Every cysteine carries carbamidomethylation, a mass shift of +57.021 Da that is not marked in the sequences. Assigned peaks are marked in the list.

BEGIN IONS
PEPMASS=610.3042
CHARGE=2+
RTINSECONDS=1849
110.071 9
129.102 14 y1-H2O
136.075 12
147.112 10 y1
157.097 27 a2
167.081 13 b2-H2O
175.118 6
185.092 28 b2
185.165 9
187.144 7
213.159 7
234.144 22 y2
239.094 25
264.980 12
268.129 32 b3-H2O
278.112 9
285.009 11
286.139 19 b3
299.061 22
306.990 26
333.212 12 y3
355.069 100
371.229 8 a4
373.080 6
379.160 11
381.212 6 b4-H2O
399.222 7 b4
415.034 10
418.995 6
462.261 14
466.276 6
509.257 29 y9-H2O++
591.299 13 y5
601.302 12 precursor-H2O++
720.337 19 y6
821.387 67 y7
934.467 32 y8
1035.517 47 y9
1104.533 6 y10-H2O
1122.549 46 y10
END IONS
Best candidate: PSTLTEEEVSK - high, 99%
Formula: C51H86N12O22; Calculated monoisotopic mass: 1218.5980 Da; Precursor mass error: -3.4 ppm; Share of listed intensity explained: 60%; Backbone bonds with an ion: 9 of 10; Source protein: Monofunctional C1-tetrahydrofolate synthase, mitochondrial (MTHFD1L, Q6UB35); Location: 550-560; Organism: Homo sapiens; Observed mass: 1218.594 Da; Order not fixed by the main ion series: none

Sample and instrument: The sample material stems from Homo sapiens. MS2 fragmentation method: HCD.